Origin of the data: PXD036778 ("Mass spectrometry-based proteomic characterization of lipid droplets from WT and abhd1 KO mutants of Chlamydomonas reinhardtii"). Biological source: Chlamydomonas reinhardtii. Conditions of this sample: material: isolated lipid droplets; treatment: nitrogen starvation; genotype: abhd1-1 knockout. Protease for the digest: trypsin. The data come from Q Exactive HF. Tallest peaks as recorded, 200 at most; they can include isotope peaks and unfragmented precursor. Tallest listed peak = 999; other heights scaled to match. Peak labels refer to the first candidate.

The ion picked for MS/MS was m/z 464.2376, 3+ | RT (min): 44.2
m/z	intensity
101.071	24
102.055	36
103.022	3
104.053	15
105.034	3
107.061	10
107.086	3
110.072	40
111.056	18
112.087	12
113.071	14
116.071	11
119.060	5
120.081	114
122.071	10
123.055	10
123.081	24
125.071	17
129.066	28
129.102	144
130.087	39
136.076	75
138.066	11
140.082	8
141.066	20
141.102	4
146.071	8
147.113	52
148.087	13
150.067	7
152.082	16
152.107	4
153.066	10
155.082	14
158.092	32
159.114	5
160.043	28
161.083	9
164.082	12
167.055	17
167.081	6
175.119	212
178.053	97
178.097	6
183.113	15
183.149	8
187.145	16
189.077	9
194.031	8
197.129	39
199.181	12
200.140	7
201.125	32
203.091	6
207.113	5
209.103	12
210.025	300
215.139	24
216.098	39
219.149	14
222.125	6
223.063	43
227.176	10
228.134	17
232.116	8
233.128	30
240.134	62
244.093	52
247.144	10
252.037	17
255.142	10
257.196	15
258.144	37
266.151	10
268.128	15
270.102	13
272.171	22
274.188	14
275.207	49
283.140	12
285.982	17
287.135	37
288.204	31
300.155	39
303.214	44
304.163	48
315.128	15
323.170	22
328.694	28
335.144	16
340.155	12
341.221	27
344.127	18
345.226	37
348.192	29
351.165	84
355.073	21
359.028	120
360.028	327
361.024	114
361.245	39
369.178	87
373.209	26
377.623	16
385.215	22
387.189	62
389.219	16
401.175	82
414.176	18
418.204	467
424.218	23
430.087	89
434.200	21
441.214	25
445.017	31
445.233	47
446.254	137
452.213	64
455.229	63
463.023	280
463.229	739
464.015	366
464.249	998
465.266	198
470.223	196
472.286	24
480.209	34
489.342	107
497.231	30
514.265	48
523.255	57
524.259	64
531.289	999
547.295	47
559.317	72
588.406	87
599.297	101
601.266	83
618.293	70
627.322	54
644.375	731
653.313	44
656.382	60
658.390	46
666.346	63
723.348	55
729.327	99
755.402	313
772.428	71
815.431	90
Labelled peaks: 175.12 -> y1 +R, 304.16 -> y2 +E, 418.20 -> y3 +N, 531.29 -> y4 +L, 266.15 -> y4++, 644.38 -> y5 +I, 772.43 -> y6 +Q, 258.14 -> b2 +EK, 387.19 -> b3 +E, 158.09 -> y1-NH3, 287.14 -> y2-NH3, 401.18 -> y3-NH3, 514.27 -> y4-NH3, 755.40 -> y6-NH3, 240.13 -> b2-H2O, 369.18 -> b3-H2O, 470.22 -> b4-H2O, 601.27 -> b5-H2O, 729.33 -> b6-H2O, 102.06 -> a1, 199.18 -> internal-IL-CO, 200.14 -> internal-LN-CO, 216.10 -> internal-NE-CO, 227.18 -> internal-IL, 228.13 -> internal-LN, 244.09 -> internal-NE, 341.22 -> internal-ILN, 101.07 -> immonium Q, 104.05 -> immonium M, 112.09 -> immonium R-NH3
Likeliest peptide: EKETMQILNER - very high
Calculated monoisotopic mass: 1389.6922 Da; Precursor mass error: -0.9 ppm; Explained intensity: 36%; Observed mass: 1389.691 Da; Residues the ladder does not order: E1-K2, T4-M5